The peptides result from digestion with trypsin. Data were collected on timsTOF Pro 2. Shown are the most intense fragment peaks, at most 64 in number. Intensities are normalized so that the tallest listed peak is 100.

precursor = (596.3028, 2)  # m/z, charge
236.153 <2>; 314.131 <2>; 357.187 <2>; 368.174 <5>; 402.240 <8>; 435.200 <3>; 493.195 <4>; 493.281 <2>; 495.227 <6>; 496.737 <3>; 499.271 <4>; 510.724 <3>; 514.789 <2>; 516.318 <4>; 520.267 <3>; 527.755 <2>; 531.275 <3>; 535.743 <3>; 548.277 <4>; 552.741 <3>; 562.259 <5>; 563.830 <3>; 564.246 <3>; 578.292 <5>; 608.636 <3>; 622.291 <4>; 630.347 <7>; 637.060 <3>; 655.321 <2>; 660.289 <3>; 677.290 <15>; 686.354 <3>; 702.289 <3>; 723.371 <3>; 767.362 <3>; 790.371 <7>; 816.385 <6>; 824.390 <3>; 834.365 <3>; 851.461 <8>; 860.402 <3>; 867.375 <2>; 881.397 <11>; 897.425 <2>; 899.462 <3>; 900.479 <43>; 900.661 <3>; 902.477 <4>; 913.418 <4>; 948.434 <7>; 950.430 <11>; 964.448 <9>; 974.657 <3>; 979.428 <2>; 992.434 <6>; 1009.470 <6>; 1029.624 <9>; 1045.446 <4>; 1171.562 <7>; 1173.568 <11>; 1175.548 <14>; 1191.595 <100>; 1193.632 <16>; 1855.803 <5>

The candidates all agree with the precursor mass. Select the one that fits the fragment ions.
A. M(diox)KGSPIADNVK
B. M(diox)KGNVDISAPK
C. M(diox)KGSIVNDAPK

B

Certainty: 0.90
Fragment assignments:
402.240,y4
630.347,y6
900.479,y9
514.789,y10++
562.259,b5
677.290,b6
790.371,b7
948.434,b9
1191.595,precursor